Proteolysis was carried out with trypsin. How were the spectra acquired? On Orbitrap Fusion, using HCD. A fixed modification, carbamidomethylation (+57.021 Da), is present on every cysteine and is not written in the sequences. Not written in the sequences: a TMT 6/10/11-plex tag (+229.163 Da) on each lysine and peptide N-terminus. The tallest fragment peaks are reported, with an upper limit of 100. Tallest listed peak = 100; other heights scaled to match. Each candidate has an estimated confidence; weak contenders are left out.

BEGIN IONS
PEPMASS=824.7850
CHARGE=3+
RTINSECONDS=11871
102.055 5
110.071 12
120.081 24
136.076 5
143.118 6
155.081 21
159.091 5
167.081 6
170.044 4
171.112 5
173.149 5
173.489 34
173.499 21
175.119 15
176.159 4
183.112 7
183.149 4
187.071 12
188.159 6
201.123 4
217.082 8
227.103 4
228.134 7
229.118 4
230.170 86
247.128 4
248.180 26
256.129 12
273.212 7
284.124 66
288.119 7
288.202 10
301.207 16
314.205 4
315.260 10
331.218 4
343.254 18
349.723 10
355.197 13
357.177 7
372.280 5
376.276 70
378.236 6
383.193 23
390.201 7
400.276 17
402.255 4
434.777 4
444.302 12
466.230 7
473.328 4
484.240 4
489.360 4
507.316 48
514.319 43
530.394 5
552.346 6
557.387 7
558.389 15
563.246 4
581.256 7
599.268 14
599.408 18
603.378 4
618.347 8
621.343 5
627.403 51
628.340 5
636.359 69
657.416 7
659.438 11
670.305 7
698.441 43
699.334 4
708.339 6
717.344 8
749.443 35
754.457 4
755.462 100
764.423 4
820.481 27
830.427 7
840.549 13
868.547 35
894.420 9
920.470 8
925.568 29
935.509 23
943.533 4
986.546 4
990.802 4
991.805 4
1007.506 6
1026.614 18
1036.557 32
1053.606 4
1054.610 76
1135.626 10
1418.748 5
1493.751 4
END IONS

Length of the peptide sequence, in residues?
The peptide has 20 residues.

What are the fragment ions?
y1 +K: 376.276
y2 +M: 507.316
y3 +E: 636.359
y4 +I: 749.443
y5 +A: 820.481
y6 +D: 935.509
y7 +T: 1036.557
y8 +V: 1135.626
y11 +PGE: 1418.748
b1 +A: 301.207
b2 +V: 400.276
b3 +N: 514.319
b4 +I: 627.403
b5 +A: 698.441
b6 +G: 755.462
b7 +I: 868.547
b8 +G: 925.568
b9 +E: 1054.610
y3-H2O: 618.347
a1: 273.212
a2: 372.280
a4: 599.408
a7: 840.549
a9: 1026.614
GI-CO internal: 143.118
PG internal: 155.081
GI internal: 171.112
VT-H2O internal: 183.112
GE internal: 187.071
VT internal: 201.123
TD internal: 217.082
EP internal: 227.103
NI internal: 228.134
EV internal: 229.118
GEP internal: 284.124
TDA internal: 288.119
GIGE internal: 357.177
PGEV internal: 383.193
PGEVT internal: 484.240
PGEVTD internal: 599.268
immonium E: 102.055
cleaved tag: 230.170

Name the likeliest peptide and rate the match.
AVNIAGIGEPGEVTDAIEMK 99%

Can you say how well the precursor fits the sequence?
From the calculated m/z, 824.7855, an error of -0.6 ppm follows.

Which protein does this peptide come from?
Titin (A0A480SN35), residues 11272 to 11291; the same sequence is also encoded elsewhere (other genes: 19).